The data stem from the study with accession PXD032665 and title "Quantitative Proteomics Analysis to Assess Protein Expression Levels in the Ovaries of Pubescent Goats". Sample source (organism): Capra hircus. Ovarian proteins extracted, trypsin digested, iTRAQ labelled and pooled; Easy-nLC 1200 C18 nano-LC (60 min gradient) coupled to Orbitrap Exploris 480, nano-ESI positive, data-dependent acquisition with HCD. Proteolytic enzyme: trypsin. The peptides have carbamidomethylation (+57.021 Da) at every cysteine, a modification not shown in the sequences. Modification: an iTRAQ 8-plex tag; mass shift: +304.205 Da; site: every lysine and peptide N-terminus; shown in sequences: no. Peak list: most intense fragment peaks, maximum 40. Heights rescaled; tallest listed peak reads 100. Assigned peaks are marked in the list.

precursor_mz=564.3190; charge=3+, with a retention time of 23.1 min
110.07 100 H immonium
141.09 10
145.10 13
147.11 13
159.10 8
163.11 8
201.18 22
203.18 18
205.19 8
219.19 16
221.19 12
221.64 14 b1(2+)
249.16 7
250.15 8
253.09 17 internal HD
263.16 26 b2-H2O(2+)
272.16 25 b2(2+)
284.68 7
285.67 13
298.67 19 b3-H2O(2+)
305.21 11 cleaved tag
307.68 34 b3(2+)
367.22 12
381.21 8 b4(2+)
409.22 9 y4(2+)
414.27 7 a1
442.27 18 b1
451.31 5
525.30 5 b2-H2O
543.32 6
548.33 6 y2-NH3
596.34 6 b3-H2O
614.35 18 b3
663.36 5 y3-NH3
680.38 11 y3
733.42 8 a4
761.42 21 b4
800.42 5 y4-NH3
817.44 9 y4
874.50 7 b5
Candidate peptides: {"HTAFIHDKN": "high"}
Modifications: only the fixed ones
Chemical formula: C62[13C]14H119N21[15N]2O20
Monoisotopic mass: 1689.9412 Da
Mass error: -3.6 ppm
Intensity explained: 68%
Backbone bonds with an ion: 6 of 8
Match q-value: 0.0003
Order taken from the database: D7-N9